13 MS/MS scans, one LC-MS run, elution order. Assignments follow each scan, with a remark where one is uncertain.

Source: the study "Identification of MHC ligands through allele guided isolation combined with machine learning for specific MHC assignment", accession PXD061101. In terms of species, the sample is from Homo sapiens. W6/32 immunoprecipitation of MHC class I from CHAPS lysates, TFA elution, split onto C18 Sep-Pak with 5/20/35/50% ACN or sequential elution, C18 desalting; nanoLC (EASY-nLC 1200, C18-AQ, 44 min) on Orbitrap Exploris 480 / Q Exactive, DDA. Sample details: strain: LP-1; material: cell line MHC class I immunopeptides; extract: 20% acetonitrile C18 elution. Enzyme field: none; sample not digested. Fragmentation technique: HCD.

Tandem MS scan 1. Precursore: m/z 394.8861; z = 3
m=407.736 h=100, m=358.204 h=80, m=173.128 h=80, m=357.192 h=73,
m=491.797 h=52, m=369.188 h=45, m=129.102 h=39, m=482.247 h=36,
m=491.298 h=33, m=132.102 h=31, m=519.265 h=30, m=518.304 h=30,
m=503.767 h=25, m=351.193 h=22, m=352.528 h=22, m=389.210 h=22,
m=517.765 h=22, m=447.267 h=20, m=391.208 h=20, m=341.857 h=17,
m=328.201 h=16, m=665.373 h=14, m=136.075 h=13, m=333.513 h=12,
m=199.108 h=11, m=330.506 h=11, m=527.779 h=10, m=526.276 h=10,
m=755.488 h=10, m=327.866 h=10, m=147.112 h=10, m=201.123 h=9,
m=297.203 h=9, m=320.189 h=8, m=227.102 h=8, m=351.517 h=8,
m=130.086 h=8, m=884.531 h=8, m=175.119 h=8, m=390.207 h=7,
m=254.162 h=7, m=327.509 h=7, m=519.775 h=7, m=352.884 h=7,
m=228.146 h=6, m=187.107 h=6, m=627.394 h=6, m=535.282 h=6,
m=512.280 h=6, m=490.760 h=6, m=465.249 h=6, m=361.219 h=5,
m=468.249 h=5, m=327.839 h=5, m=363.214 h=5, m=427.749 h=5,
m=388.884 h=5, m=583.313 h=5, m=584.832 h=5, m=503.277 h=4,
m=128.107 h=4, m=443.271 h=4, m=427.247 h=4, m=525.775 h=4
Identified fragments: no assignments
Best candidate: unknown

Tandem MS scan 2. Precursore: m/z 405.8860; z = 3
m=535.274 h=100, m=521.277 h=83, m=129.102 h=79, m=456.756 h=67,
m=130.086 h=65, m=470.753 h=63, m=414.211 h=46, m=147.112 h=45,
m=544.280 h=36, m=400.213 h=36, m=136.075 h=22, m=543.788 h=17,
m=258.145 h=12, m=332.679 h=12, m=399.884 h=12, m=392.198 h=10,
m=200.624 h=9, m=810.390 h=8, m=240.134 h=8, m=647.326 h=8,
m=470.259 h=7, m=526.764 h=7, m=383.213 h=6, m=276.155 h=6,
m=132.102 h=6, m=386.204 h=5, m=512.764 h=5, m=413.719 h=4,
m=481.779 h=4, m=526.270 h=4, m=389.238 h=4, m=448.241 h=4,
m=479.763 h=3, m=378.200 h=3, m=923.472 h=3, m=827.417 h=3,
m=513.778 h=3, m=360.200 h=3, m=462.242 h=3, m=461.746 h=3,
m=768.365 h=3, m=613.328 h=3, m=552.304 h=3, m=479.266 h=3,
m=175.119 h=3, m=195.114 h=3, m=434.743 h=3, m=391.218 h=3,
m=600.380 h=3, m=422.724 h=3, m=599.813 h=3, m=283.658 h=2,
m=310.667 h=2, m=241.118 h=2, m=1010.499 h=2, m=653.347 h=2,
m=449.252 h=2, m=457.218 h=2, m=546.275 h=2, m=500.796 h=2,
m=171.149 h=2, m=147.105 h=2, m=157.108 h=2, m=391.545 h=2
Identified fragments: 147.11 -> y1, 276.16 -> y2, 389.24 -> y3, 552.30 -> y4, 653.35 -> y5, 200.62 -> b3^2, 332.68 -> b5^2, 827.42 -> b6, 414.21 -> b6^2, 470.75 -> b7^2, 535.27 -> b8^2, 129.10 -> y1-H2O, 130.09 -> y1-NH3, 258.15 -> y2-H2O, 383.21 -> b3-NH3, 546.28 -> b4-NH3, 647.33 -> b5-NH3, 810.39 -> b6-NH3, 923.47 -> b7-NH3, 461.75 -> b7-H2O^2, 462.24 -> b7-NH3^2, 526.27 -> b8-H2O^2, 526.76 -> b8-NH3^2, 399.88 -> precursor-H2O^3, 400.21 -> precursor-NH3^3, 378.20 -> internal TYL, 136.08 -> imm Y
Best candidate: RSRYTYLEK (prob. 98%)
Monoisotopic mass: 1214.6408 Da
Backbone bonds with an ion: 6 of 8
From protein: Ubiquitin carboxyl-terminal hydrolase 7 (USP7, Q93009)
Position in protein: 1088-1096
Stretches of unproven order: R1-R3

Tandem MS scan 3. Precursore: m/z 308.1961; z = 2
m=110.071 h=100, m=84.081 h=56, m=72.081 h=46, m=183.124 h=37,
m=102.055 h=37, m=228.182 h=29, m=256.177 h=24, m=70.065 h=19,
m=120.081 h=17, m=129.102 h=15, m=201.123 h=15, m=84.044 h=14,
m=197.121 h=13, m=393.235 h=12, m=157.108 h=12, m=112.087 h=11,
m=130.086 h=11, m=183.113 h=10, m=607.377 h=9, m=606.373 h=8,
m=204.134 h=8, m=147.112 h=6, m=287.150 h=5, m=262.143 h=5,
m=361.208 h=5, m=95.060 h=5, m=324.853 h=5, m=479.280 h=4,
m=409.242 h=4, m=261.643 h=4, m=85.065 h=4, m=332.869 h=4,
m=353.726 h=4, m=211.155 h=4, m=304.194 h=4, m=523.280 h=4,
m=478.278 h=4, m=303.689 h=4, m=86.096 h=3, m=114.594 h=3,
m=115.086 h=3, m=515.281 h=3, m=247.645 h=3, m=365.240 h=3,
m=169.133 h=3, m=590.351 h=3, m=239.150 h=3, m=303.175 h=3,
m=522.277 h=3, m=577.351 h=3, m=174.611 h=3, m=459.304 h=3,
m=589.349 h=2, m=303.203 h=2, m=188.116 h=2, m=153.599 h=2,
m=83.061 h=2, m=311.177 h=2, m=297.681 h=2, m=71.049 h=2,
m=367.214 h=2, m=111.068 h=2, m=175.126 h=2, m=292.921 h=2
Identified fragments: no assignments
Best candidate: no peptide assigned

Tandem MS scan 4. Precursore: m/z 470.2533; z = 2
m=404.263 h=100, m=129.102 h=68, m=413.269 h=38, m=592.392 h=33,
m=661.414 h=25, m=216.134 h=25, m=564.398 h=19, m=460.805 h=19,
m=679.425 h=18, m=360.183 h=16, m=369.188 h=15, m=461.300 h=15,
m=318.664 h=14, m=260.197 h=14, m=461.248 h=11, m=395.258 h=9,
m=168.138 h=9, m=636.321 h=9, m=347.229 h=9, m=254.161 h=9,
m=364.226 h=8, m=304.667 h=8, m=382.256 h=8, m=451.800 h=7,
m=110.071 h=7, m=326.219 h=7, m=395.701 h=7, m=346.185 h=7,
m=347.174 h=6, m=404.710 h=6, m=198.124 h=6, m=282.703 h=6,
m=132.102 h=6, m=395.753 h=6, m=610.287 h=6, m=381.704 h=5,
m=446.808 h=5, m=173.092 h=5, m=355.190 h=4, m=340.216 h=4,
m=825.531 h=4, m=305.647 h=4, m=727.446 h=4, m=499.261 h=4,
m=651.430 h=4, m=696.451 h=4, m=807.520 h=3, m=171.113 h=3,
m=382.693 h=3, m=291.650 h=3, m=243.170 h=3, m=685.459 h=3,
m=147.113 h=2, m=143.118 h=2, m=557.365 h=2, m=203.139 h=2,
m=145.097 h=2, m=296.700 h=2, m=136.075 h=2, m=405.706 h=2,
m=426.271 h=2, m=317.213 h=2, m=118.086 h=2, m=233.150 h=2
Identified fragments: 132.10 -> y1, 203.14 -> y2, 499.26 -> b5, 636.32 -> b6, 318.66 -> b6^2, 369.19 -> b7^2, 404.71 -> b8^2, 360.18 -> b7-H2O^2, 395.70 -> b8-H2O^2, 461.25 -> precursor-H2O^2, 110.07 -> imm H
Best candidate: [Acetyl]-AARTGHTAL (prob. 35%) or something else (prob. 65%)

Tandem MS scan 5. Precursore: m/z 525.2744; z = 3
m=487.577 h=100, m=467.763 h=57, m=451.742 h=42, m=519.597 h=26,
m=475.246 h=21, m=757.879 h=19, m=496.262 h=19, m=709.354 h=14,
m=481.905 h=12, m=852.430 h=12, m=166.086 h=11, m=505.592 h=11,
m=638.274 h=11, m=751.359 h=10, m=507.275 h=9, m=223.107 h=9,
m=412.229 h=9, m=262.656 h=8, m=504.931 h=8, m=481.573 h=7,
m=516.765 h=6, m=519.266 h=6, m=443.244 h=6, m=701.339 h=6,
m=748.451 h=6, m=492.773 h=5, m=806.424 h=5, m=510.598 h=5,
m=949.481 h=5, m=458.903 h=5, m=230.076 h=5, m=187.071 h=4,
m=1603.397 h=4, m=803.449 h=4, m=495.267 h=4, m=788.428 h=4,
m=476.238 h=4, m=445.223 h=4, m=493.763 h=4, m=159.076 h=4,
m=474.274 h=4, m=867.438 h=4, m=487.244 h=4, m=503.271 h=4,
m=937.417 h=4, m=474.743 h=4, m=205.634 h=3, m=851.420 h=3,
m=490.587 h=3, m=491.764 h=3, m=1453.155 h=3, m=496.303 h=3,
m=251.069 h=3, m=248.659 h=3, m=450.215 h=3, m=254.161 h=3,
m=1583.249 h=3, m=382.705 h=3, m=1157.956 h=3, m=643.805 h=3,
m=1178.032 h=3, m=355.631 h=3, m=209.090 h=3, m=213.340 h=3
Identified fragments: no assignments
Best candidate: no confident match

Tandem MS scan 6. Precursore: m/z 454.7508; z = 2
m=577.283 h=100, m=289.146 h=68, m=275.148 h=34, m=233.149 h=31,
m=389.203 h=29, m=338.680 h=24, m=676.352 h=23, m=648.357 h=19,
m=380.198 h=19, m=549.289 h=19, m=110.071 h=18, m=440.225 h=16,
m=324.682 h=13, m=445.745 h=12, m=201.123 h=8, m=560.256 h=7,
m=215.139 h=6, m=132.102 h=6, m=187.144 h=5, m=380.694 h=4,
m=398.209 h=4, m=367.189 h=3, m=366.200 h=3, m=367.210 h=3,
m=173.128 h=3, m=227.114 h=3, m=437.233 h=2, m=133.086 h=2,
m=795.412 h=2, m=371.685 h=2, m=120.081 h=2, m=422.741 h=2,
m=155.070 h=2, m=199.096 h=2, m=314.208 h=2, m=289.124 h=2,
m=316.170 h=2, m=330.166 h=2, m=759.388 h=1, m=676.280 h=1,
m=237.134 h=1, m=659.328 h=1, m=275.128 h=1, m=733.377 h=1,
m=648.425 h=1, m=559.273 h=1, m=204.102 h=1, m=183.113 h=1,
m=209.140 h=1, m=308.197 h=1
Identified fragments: no assignments
Best candidate: unknown

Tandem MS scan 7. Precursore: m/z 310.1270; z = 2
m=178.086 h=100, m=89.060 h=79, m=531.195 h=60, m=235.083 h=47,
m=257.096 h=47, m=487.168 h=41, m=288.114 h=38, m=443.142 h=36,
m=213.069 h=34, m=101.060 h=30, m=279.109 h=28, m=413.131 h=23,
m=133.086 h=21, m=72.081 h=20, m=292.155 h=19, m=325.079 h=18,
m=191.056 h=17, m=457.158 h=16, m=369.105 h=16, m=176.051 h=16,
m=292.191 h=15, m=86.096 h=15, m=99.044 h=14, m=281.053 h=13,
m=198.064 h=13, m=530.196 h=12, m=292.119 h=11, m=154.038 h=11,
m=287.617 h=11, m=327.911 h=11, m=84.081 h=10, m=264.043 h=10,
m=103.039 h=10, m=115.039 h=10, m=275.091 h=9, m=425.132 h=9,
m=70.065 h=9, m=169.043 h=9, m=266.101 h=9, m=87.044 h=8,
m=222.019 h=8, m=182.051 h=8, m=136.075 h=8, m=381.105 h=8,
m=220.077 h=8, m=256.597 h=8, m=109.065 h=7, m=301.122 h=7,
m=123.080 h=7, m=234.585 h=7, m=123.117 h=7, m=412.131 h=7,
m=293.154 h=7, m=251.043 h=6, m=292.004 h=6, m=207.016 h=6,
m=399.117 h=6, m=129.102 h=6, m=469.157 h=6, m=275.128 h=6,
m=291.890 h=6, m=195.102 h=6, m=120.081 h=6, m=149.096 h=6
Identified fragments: no assignments
Best candidate: none found

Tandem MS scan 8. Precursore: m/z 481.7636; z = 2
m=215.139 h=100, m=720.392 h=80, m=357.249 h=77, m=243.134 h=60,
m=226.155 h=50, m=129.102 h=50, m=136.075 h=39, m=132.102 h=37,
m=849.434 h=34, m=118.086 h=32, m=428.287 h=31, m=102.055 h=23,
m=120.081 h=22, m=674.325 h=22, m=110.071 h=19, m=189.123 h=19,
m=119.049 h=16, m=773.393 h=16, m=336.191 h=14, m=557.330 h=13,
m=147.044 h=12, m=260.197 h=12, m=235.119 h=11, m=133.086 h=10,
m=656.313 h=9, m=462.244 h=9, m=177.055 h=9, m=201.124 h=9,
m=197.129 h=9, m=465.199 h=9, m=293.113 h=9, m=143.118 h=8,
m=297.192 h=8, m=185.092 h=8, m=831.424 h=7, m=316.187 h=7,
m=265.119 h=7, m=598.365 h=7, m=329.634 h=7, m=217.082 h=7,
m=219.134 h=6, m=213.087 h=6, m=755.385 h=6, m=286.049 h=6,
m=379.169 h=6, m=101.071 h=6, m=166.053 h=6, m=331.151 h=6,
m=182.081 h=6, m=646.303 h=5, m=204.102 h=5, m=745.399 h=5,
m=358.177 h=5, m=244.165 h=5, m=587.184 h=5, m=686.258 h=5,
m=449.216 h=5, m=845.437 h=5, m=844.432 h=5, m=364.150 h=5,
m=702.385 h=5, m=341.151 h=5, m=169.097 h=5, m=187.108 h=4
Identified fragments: 132.10 -> y1, 260.20 -> y2, 357.25 -> y3, 428.29 -> y4, 557.33 -> y5, 720.39 -> y6, 849.43 -> y7, 243.13 -> b2, 831.42 -> b7, 702.39 -> y6-H2O, 215.14 -> a2, 169.10 -> internal AP, 226.16 -> internal PK, 265.12 -> internal EY-CO, 293.11 -> internal EY, 297.19 -> internal APK, 364.15 -> internal YEA, 102.06 -> imm E, 136.08 -> imm Y
Best candidate: LEYEAPKL (prob. 99%)
Monoisotopic mass: 961.5120 Da
Backbone bonds with an ion: 7 of 7
From protein: DNA (cytosine-5)-methyltransferase 3B (DNMT3B, Q9UBC3)
Position in protein: 556-563
Stretches of unproven order: none

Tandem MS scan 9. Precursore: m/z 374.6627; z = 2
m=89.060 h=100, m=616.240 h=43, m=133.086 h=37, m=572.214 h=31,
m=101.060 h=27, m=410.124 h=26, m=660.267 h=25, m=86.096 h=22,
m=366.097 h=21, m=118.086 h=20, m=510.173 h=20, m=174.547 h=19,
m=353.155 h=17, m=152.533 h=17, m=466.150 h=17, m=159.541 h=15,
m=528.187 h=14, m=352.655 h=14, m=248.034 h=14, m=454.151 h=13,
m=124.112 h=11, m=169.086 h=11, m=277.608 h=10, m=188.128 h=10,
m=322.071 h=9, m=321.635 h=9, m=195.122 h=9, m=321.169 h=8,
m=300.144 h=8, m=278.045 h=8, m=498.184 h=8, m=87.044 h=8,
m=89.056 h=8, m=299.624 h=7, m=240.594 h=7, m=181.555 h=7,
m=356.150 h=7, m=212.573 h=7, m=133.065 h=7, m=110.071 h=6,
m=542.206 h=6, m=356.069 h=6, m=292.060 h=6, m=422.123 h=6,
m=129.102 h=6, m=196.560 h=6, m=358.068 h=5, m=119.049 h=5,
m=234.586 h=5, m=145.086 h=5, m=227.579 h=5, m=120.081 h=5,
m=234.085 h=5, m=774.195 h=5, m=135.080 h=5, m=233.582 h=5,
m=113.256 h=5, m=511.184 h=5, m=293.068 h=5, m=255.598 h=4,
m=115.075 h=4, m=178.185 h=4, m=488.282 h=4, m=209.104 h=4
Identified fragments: no assignments
Best candidate: no peptide assigned

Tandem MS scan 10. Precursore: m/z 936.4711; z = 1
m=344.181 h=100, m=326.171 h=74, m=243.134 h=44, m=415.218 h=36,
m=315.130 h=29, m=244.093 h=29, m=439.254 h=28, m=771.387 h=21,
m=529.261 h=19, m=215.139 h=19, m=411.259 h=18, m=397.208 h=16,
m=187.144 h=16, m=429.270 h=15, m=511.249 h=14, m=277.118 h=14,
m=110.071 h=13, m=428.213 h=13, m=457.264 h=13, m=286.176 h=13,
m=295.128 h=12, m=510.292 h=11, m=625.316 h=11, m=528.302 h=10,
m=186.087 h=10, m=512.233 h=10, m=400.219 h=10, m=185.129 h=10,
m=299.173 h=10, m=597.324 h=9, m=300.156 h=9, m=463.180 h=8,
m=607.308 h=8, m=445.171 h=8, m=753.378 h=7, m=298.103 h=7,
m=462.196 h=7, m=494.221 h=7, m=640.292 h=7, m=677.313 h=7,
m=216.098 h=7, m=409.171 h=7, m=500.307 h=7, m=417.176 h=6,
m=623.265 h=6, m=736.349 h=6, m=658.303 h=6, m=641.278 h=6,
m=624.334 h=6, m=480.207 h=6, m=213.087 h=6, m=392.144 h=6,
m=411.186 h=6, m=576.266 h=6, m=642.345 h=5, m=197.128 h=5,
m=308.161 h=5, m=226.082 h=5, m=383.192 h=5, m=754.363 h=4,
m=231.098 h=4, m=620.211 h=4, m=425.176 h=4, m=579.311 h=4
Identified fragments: 295.13 -> y2, 409.17 -> y3, 480.21 -> y4, 243.13 -> b2, 344.18 -> b3, 457.26 -> b4, 528.30 -> b5, 642.35 -> b6, 771.39 -> b7, 277.12 -> y2-H2O, 462.20 -> y4-H2O, 463.18 -> y4-NH3, 576.27 -> y5-NH3, 677.31 -> y6-NH3, 439.25 -> b4-H2O, 510.29 -> b5-H2O, 624.33 -> b6-H2O, 625.32 -> b6-NH3, 753.38 -> b7-H2O, 754.36 -> b7-NH3, 215.14 -> a2, 429.27 -> a4, 500.31 -> a5, 286.18 -> internal TIA, 299.17 -> internal IAN, 315.13 -> internal ANE, 400.22 -> internal TIAN, 415.22 -> internal ETIA, 428.21 -> internal IANE
Best candidate: IETIANEF (prob. 95%)
Monoisotopic mass: 935.4600 Da
Backbone bonds with an ion: 6 of 7
From protein: Heat shock protein 105 kDa (HSPH1, Q92598)
Position in protein: 23-30
Stretches of unproven order: I1-E2

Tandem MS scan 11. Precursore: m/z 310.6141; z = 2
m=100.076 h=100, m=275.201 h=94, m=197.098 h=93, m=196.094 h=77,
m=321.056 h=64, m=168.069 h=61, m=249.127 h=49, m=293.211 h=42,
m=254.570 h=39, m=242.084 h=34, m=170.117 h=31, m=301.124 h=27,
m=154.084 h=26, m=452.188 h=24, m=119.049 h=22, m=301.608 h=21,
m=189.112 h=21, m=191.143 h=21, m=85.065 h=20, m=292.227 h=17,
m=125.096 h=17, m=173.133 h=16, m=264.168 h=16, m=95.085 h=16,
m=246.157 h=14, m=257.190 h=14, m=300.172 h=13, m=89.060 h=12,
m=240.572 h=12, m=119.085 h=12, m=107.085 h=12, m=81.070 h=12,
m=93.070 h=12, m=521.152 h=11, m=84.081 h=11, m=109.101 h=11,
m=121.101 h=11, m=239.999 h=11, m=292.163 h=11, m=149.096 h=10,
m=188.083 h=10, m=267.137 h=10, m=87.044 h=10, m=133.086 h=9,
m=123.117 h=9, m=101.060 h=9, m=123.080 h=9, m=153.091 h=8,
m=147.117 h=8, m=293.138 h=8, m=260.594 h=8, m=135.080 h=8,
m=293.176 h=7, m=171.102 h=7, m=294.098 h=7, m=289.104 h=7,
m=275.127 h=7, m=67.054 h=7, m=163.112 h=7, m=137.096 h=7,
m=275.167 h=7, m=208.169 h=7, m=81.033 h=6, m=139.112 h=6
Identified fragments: no assignments
Best candidate: unknown

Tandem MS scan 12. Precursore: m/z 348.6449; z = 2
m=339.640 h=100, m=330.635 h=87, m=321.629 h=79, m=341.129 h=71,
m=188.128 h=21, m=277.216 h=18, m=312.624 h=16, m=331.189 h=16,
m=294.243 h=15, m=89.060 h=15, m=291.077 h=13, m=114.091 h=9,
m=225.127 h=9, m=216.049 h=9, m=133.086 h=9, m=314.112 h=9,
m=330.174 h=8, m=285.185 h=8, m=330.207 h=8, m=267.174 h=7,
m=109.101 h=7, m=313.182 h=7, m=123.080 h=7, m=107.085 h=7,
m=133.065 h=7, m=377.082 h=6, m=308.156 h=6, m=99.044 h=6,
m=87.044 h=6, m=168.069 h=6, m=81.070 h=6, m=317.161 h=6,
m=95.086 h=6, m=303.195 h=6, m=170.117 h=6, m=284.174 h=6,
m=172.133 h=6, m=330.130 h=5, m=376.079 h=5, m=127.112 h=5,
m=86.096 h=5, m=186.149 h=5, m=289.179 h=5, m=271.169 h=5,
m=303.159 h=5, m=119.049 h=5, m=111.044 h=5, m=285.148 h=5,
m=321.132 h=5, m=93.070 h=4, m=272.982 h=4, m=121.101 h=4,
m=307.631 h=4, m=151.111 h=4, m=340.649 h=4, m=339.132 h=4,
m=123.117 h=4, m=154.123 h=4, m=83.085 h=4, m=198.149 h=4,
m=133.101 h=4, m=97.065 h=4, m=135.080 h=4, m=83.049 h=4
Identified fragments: no assignments
Best candidate: no reliable match

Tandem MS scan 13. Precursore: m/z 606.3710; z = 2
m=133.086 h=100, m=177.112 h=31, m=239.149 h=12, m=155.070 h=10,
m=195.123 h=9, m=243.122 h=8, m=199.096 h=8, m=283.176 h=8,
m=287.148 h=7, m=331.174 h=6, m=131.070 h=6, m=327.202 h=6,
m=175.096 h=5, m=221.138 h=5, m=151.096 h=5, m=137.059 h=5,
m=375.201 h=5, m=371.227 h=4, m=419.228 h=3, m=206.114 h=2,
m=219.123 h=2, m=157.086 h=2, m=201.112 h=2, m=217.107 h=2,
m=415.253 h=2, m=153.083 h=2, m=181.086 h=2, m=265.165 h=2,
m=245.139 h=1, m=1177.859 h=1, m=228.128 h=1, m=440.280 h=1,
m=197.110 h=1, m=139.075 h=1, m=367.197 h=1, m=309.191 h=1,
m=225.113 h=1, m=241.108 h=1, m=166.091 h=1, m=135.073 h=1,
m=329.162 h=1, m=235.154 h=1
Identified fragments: no assignments
Best candidate: none found